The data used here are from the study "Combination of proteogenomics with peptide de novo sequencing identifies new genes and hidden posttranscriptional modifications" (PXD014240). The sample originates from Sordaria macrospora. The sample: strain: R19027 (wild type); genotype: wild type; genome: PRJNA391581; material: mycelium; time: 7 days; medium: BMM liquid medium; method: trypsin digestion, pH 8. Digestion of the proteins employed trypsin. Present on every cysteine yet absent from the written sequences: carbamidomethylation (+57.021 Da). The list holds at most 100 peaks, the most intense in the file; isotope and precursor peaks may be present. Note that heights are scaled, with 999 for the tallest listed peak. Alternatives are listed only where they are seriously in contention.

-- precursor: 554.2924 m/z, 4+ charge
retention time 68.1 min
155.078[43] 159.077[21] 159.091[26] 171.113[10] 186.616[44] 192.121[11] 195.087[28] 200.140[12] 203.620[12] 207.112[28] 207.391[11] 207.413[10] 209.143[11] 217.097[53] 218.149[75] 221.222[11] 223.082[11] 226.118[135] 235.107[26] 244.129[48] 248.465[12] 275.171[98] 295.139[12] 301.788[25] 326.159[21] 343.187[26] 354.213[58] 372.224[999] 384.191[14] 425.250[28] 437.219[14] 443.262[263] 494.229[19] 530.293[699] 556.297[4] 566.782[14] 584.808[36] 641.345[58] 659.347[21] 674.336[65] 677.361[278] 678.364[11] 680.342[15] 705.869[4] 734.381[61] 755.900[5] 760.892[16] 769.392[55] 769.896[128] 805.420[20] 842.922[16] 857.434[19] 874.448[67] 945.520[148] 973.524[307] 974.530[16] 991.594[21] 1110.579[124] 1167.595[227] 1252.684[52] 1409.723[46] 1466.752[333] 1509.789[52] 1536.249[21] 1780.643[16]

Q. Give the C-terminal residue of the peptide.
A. Lysine, symbol K.

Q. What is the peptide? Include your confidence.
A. {"WRFPSLSVHGIEGAFSAPGAK": "99%"}

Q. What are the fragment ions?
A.
- y4, 372.224
- y6, 530.293
- b13, 1466.752
- b8, 973.524
- y7, 677.361
- y5, 443.262
- b10, 1167.595
- internal APG, 226.118
- b9, 1110.579
- y3, 275.171
- y2, 218.149
- b7, 874.448
- b5, 674.336
- y4-H2O, 354.213
- b14²⁺, 769.392
- internal FS-H2O, 217.097
- b12, 1409.723
- y4²⁺, 186.616
- internal FS-CO, 207.112
- internal HG, 195.087
- b2, 343.187
- internal FS, 235.107
- Imm-W, 159.091
- y7-H2O, 659.347
- internal SA, 159.077
- b2-NH3, 326.159
- y9, 805.420
- b7-NH3, 857.434
- b15²⁺, 842.922
- b8 isotope, 974.530
- b14-NH3²⁺, 760.892
- y2-H2O, 200.140
- y7 isotope, 678.364
- internal GI, 171.113

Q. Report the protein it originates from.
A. Peptidase M20 dimerisation domain-containing protein (SMACR_06937, A0A8S8ZS56), residues 365 to 385.

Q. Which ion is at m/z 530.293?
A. What appears at m/z 530.293 is y6, namely the last 6 residues (SAPGAK), charge 1+.

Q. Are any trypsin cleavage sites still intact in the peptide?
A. Missed cleavages: 1; C-terminal to R2.